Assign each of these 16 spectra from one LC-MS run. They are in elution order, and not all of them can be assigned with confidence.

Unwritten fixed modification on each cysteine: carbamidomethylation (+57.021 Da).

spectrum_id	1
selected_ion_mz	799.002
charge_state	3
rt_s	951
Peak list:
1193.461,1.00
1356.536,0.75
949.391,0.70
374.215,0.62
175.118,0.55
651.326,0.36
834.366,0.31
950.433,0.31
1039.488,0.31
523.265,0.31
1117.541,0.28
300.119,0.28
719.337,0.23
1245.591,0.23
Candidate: HGISGAQSETAYDEDDSEEAQR, 90%
Annotation:
- y10, 1193.461
- y11, 1356.536
- y8, 949.391
- y3, 374.215
- y1, 175.118
- b7, 651.326
- y7, 834.366
- b10-H2O, 950.433
- b11, 1039.488
- b6, 523.265
- y6, 719.337

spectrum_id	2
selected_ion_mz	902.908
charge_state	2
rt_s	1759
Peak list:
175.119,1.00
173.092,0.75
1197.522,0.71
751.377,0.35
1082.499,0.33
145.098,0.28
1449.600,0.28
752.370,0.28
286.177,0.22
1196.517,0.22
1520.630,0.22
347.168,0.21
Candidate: TALADHDQSDYAGLGDR, 90%
Annotation:
- y1, 175.119
- b2, 173.092
- y7, 751.377
- a2, 145.098
- b3, 286.177
- y11, 1196.517
- y3, 347.168

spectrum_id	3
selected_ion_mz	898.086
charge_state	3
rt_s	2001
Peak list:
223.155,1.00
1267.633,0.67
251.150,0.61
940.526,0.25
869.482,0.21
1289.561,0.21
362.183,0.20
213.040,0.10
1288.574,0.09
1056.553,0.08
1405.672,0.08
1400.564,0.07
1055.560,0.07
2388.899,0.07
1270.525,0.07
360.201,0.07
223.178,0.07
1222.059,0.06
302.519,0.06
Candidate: HIEGTEHYYSAHPDDAPVEAIGAGR, 90%
Annotation:
- a2, 223.155
- y13, 1267.633
- b2, 251.150
- y10, 940.526
- y9, 869.482
- b3-H2O, 362.183
- b11, 1288.574
- y11, 1055.560
- y4, 360.201
- b23-H2O²⁺, 1222.059

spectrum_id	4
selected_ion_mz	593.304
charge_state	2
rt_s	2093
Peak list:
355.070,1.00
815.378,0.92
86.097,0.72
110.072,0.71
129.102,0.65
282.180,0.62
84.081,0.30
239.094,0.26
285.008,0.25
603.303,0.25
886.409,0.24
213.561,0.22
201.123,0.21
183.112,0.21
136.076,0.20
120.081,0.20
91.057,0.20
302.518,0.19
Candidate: VTVAPDGGQWR, 90%
Annotation:
- y7, 815.378
- b3-H2O, 282.180
- y5, 603.303
- y8, 886.409
- b2, 201.123
- b2-H2O, 183.112

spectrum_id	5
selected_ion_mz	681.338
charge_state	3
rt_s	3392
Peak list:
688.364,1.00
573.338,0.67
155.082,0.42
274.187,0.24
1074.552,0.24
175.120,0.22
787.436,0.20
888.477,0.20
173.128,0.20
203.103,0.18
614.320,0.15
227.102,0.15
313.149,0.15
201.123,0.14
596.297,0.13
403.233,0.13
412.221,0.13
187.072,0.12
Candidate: TTPGTGVGPEAGETVDGLEVR, 99%
Annotation:
- y6, 688.364
- y5, 573.338
- int. PG, 155.082
- y2, 274.187
- y10, 1074.552
- y1, 175.120
- y7, 787.436
- y8, 888.477
- int. TV-CO, 173.128
- b2, 203.103
- b7, 614.320
- int. PE, 227.102
- int. TV, 201.123
- b7-H2O, 596.297
- y3, 403.233
- int. PGTGV, 412.221
- int. GE, 187.072

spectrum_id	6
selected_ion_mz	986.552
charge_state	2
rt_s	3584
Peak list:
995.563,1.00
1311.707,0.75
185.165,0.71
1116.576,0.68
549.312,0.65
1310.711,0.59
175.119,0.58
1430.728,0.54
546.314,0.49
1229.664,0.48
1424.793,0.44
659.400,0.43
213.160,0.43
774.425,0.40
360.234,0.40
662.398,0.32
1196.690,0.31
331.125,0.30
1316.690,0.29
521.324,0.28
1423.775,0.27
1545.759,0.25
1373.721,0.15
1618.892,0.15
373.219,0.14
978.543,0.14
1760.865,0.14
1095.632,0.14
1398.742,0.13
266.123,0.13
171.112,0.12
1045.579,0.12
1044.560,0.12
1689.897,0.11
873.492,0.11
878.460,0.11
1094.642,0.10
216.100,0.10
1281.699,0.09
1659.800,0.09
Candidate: VAIAGHIDTVPINANLPTR, 90%
Annotation:
- y9, 995.563
- y12 iso1, 1311.707
- b6, 549.312
- y12, 1310.711
- y1, 175.119
- b7, 662.398
- y13, 1423.775
- y3, 373.219
- y9-NH3, 978.543
- int. AGH, 266.123
- b2, 171.112
- b9, 878.460
- y10, 1094.642

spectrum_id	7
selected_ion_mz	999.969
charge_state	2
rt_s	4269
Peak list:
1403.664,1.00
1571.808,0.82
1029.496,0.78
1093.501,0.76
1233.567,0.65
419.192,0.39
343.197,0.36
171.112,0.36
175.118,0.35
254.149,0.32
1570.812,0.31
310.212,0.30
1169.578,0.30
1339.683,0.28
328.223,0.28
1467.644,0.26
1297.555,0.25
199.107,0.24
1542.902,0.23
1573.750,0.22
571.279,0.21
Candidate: TPYGIGLGM(+15.99)PETM(+15.99)EMALR, 50%; or TPYGIGLGM(+15.99)PETMEM(+15.99)ALR, 40%
Annotation (first sequence):
- y13-CH4SO, 1403.664
- y9-CH4SO, 1029.496
- y9, 1093.501
- b12, 1233.567
- b4, 419.192
- a2, 171.112
- y1, 175.118
- b12-CH4SO, 1169.578
- y13, 1467.644
- y11, 1297.555
- b2, 199.107
- b6-H2O, 571.279

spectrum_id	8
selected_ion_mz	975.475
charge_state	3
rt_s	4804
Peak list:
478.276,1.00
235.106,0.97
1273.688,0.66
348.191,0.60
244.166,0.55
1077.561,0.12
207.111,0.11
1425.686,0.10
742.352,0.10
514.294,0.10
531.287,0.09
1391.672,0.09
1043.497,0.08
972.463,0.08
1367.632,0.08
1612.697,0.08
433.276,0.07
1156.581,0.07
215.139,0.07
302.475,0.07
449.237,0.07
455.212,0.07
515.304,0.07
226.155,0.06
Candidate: YALITSWTSGPELDAYIAANHGDPHPK, 90%
Annotation:
- y4, 478.276
- b2, 235.106
- b3, 348.191
- y2, 244.166
- a2, 207.111
- y10, 1043.497
- y9, 972.463
- y11, 1156.581
- int. IT, 215.139
- int. PELD, 455.212
- y2-H2O, 226.155

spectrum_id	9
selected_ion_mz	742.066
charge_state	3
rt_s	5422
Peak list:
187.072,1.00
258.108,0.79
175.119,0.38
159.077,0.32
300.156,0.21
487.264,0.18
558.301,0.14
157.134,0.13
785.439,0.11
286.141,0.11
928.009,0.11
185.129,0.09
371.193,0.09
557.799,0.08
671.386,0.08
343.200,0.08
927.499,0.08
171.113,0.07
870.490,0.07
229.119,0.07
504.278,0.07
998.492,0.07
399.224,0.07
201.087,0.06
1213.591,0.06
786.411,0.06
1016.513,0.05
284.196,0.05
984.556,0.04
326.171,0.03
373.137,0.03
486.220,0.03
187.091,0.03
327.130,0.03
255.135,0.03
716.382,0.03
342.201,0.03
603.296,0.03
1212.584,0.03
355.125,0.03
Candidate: GEALDAVILLDVPREESLER, 90%
Annotation:
- b2, 187.072
- b3, 258.108
- y1, 175.119
- a2, 159.077
- int. ALD, 300.156
- int. AL-CO, 157.134
- int. DAV, 286.141
- y16²⁺ iso1, 928.009
- int. AL, 185.129
- b4, 371.193
- y9²⁺, 557.799
- a4, 343.200
- y16²⁺, 927.499
- int. AV, 171.113
- int. LD, 229.119
- y4, 504.278
- y8-NH3, 998.492
- int. LDAV, 399.224
- int. EA, 201.087
- int. AVI, 284.196
- b5, 486.220
- int. LLD, 342.201
- y10-NH3, 1212.584

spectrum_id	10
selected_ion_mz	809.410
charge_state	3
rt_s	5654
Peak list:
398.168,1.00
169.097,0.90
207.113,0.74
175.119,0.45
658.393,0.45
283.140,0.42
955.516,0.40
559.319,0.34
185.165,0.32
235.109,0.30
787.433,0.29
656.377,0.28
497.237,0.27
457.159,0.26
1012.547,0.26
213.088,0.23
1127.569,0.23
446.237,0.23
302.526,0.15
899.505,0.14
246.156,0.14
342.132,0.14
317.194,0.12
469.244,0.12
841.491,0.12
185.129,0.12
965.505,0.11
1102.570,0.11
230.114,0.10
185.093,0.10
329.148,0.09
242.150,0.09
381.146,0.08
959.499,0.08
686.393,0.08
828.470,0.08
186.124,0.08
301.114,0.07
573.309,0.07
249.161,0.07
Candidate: PANDVMADETDRIVAAALQVNGR, 90%
Annotation:
- b4, 398.168
- b2, 169.097
- y1, 175.119
- b3, 283.140
- b5, 497.237
- y9, 899.505
- a5, 469.244
- y18²⁺, 965.505
- int. NDV, 329.148
- int. VAA, 242.150
- b4-NH3, 381.146
- y6, 686.393
- y8, 828.470
- int. AND, 301.114
- y5, 573.309

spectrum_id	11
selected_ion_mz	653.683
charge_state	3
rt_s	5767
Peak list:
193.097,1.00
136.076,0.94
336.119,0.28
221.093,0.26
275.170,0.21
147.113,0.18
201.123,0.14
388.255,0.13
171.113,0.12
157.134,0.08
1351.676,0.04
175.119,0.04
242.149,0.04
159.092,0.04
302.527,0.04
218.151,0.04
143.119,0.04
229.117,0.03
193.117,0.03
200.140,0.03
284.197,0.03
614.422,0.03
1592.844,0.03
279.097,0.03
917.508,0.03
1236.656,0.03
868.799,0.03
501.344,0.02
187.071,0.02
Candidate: GYDLDAAERAPWLLLGAK, 90%
Annotation:
- a2, 193.097
- immonium Y, 136.076
- b3, 336.119
- b2, 221.093
- y3, 275.170
- y1, 147.113
- y2-NH3, 201.123
- y4, 388.255
- int. LG, 171.113
- int. LGA, 242.149
- immonium W, 159.092
- y2, 218.151
- int. LG-CO, 143.119
- int. DL, 229.117
- y2-H2O, 200.140
- int. LLG, 284.197
- y6, 614.422
- int. YD, 279.097
- y5, 501.344
- int. DA, 187.071

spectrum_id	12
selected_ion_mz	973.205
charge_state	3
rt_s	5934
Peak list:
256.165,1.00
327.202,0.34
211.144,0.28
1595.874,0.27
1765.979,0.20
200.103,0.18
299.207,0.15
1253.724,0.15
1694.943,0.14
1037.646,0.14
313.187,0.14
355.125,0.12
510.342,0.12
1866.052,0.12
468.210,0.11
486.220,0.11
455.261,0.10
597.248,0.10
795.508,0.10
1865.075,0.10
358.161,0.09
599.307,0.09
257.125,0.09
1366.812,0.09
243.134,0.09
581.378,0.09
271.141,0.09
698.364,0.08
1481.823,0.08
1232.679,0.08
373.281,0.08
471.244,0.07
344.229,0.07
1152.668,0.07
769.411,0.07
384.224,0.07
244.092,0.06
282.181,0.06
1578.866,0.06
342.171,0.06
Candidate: AALAQGADLEIVAVNDLTDNKTLAHLLK, 50%; or AALAQGADIEIVAVNDLTDNKTLAHLLK, 50%
Annotation (first sequence):
- b3, 256.165
- b4, 327.202
- y14, 1595.874
- y16, 1765.979
- int. AQ, 200.103
- a4, 299.207
- y11, 1253.724
- y15, 1694.943
- y9, 1037.646
- int. LAQ, 313.187
- y4, 510.342
- b5, 455.261
- y7, 795.508
- int. DLE, 358.161
- int. AQG, 257.125
- y12, 1366.812
- int. LE, 243.134
- y5, 581.378
- y13, 1481.823
- y3, 373.281
- int. DLEI, 471.244
- y10, 1152.668
- int. ALAQ, 384.224
- int. GAD, 244.092

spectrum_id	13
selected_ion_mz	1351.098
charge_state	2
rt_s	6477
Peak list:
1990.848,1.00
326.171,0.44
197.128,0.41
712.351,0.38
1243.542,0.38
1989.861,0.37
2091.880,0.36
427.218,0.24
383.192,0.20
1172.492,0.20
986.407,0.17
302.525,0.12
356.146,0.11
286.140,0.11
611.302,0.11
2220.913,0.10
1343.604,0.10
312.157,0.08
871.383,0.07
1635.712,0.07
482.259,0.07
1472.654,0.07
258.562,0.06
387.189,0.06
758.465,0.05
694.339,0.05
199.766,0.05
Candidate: GLDPVETPEEYEVAWDETYEAMK, 90%
Annotation:
- int. LDP, 326.171
- b7, 712.351
- y10, 1243.542
- y16, 1989.861
- int. PVET, 427.218
- b4, 383.192
- y9, 1172.492
- y8, 986.407
- int. PEE, 356.146
- b3, 286.140
- b6, 611.302
- int. DPV, 312.157
- y7, 871.383
- b5, 482.259
- b7-H2O, 694.339

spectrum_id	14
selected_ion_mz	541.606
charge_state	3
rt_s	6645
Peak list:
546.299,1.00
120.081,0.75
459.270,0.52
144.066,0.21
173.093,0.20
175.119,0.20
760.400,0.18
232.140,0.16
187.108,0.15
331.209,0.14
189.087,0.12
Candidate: DTFSGLLEDVSGAVGR, 90%
Annotation:
- y6, 546.299
- immonium F, 120.081
- y5, 459.270
- y1, 175.119
- y8, 760.400
- y2, 232.140
- int. VS, 187.108
- y3, 331.209
- a2, 189.087

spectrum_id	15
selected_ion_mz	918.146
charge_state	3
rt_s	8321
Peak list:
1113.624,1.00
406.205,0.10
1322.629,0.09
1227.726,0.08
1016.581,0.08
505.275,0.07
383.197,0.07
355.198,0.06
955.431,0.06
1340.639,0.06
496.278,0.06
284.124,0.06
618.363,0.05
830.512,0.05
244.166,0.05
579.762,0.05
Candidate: APGDTVEDAVANLSWLPGEVILVGSSR, 90%
Annotation:
- y11, 1113.624
- y4, 406.205
- b14-H2O, 1322.629
- y10, 1016.581
- y5, 505.275
- int. PGEV, 383.197
- b10, 955.431
- b14, 1340.639
- int. PGEVI, 496.278
- int. PGE, 284.124
- y6, 618.363
- y8, 830.512

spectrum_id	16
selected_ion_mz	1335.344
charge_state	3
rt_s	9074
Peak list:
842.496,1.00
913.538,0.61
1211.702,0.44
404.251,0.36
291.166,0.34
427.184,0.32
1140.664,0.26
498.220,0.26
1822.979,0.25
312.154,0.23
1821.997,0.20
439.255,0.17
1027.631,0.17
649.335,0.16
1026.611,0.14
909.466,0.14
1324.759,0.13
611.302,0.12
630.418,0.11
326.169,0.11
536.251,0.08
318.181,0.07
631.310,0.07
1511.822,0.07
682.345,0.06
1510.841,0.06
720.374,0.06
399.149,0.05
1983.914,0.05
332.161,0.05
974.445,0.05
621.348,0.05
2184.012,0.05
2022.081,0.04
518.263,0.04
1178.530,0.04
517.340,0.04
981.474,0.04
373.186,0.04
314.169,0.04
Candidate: GFPAYLADDLDGTESIGFIAEPDVDAIANLAPDLIIGSK, 90%
Annotation:
- y8, 842.496
- y9, 913.538
- y12, 1211.702
- y4, 404.251
- y3, 291.166
- int. PDVD, 427.184
- y11, 1140.664
- int. PDVDA, 498.220
- int. PDV, 312.154
- y18, 1821.997
- int. PDLI, 439.255
- b6, 649.335
- y10, 1026.611
- int. PDVDAI, 611.302
- y6, 630.418
- int. PDL, 326.169
- b5, 536.251
- int. IGF, 318.181
- int. PAYLAD, 631.310
- y15, 1510.841
- b7, 720.374
- int. PAY, 332.161
- y20, 2022.081
- b11, 1178.530
- y5, 517.340
- b4, 373.186
- int. IAE, 314.169

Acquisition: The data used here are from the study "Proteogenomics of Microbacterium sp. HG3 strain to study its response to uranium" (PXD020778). Sample organism: Microbacterium sp. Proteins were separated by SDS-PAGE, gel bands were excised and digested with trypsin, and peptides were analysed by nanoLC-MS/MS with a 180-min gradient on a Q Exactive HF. Sample conditions: strain: HG3. Cleaved with trypsin. Source instrument: Q Exactive HF.